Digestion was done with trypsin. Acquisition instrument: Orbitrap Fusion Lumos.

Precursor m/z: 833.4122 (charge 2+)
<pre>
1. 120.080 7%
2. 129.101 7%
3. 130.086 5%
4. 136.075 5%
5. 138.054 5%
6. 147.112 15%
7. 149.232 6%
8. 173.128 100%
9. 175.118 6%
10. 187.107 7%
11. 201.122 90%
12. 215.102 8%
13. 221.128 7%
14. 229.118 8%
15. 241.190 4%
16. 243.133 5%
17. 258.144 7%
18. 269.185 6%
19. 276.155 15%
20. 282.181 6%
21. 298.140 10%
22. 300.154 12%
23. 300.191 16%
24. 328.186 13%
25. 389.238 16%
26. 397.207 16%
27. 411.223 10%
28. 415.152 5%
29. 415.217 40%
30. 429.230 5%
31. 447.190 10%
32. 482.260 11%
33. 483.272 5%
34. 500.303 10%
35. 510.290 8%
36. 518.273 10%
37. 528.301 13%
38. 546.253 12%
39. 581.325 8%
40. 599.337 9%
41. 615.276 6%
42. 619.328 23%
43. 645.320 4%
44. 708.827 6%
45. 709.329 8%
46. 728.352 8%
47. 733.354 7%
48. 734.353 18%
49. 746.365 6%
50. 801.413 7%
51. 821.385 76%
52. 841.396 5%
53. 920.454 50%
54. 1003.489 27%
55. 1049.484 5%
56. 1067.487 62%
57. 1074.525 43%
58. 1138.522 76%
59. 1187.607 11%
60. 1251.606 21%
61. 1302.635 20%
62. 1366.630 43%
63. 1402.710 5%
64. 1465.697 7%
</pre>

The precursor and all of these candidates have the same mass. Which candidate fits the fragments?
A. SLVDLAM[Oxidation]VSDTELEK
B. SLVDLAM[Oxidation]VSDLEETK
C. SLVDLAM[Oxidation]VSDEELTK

Answer: A

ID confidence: high
Fragment ions: 129.101 -> y1-H2O, 130.086 -> y1-NH3, 147.112 -> y1, 173.128 -> a2, 187.107 -> int. VS, 201.122 -> b2, 215.102 -> int. VD, 229.118 -> int. DL, 243.133 -> int. EL, 258.144 -> y2-H2O, 276.155 -> y2, 282.181 -> b3-H2O, 300.154 -> int. DLA, 300.191 -> b3, 328.186 -> int. LVD, 389.238 -> y3, 397.207 -> b4-H2O, 415.217 -> b4, 447.190 -> int. DLAM[Oxidation], 500.303 -> a5, 510.290 -> b5-H2O, 518.273 -> y4, 528.301 -> b5, 581.325 -> b6-H2O, 599.337 -> b6, 619.328 -> y5, 728.352 -> b7-H2O, 733.354 -> y13²⁺, 734.353 -> y6, 746.365 -> b7, 801.413 -> precursor-CH4SO²⁺, 821.385 -> y7, 920.454 -> y8, 1003.489 -> y9-CH4SO, 1049.484 -> y9-H2O, 1067.487 -> y9, 1074.525 -> y10-CH4SO, 1138.522 -> y10, 1187.607 -> y11-CH4SO, 1251.606 -> y11, 1302.635 -> y12-CH4SO, 1366.630 -> y12, 1465.697 -> y13